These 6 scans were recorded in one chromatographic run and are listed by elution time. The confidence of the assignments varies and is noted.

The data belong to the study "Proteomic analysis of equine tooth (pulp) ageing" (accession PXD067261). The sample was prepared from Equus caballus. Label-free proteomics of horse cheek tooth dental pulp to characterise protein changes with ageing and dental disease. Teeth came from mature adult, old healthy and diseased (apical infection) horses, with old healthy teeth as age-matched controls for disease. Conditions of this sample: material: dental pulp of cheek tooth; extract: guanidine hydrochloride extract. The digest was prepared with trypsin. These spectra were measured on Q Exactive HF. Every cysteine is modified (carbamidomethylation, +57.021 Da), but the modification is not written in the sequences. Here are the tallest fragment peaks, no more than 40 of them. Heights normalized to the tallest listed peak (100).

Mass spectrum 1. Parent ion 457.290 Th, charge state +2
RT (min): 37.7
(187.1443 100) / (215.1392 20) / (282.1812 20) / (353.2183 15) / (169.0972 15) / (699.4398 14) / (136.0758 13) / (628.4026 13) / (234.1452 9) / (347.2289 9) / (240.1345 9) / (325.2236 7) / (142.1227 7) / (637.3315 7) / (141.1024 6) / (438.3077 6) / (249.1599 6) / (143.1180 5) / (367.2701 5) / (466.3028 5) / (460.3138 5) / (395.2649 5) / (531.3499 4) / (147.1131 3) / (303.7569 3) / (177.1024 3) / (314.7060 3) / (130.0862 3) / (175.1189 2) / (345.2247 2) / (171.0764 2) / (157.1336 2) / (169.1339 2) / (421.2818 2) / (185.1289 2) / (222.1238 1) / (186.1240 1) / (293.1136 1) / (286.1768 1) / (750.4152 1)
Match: TIAPALISK 99%
Fragment assignments:
a2	187.14
b2	215.14
int(IAP)	282.18
int(IAPA)	353.22
int(AP)	169.10
y7	699.44
y6	628.40
y2	234.15
y3	347.23
int(APA)	240.13
int(AP-CO)	141.10
y4	460.31
int(PALI)	395.26
y5	531.35
y1	147.11
y6^2	314.71
y1-NH3	130.09
int(IA-CO)	157.13
int(IA)	185.13
b3	286.18

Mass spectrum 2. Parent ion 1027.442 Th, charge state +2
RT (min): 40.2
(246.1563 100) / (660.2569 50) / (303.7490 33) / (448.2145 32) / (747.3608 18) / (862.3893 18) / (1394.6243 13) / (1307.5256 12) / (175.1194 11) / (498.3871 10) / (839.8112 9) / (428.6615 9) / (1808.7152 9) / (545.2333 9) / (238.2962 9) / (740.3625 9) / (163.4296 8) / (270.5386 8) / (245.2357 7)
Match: GDRSEDFGVNDDLADSDAR 90%
Fragment assignments:
y2	246.16
b6	660.26
y4	448.21
y7	747.36
y8	862.39
y13	1394.62
b12	1307.53
y1	175.12
b17	1808.72
b5	545.23

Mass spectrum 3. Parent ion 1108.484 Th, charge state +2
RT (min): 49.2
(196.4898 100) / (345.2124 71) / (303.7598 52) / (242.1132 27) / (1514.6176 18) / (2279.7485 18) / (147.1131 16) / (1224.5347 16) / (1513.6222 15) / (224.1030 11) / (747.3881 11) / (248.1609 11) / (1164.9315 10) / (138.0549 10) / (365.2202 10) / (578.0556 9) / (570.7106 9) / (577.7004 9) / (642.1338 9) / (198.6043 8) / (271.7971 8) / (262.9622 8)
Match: NSPGSFICECTSESSLDPTK 90%
Fragment assignments:
y3	345.21
int(SPG)	242.11
y13+i	1514.62
y1	147.11
y11	1224.53
y13	1513.62
int(SPG-H2O)	224.10
y7	747.39
y2	248.16

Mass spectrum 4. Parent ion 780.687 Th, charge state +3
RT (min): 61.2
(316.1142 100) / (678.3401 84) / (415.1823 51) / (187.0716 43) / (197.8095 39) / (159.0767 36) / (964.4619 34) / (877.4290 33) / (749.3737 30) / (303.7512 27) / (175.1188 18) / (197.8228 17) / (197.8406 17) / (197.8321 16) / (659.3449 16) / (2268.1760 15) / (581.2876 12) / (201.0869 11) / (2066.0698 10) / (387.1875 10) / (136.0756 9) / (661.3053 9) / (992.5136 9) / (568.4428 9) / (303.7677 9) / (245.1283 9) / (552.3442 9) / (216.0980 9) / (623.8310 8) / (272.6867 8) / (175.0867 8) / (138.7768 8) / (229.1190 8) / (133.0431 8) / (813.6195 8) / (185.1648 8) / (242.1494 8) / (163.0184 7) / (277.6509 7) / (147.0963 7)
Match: DAEVVLCGGTENMSQAPFCVR 90%
Fragment assignments:
b3	316.11
y5	678.34
b4	415.18
b2	187.07
a2	159.08
y8	964.46
y7	877.43
y6	749.37
y1	175.12
y4	581.29
int(AE)	201.09
a4	387.19
y5-NH3	661.31
int(PF)	245.13
int(SQ)	216.10
int(EV)	229.12
imm. C(cam)	133.04

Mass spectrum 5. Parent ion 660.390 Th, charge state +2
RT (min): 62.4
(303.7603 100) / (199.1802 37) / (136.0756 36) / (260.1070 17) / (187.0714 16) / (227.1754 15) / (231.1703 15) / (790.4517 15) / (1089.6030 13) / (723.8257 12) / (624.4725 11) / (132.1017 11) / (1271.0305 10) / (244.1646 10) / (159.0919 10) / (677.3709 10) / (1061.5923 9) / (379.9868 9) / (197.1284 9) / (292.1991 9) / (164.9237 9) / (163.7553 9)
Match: LLQQHGLLGEVI 90%
Fragment assignments:
a2	199.18
b2	227.18
y2	231.17
b7	790.45
b10	1089.60
y1	132.10
b6	677.37

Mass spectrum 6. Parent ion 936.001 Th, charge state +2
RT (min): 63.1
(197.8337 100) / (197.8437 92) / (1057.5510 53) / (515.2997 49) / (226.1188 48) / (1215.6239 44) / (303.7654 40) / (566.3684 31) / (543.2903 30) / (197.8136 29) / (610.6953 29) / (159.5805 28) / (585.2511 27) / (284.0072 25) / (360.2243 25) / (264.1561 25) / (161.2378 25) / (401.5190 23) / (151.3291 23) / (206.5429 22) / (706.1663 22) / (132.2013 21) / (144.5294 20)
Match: LPQFGISAPGSDLDINVK 60%
Fragment assignments:
y10	1057.55
a5	515.30
y12	1215.62
b5	543.29
y3	360.22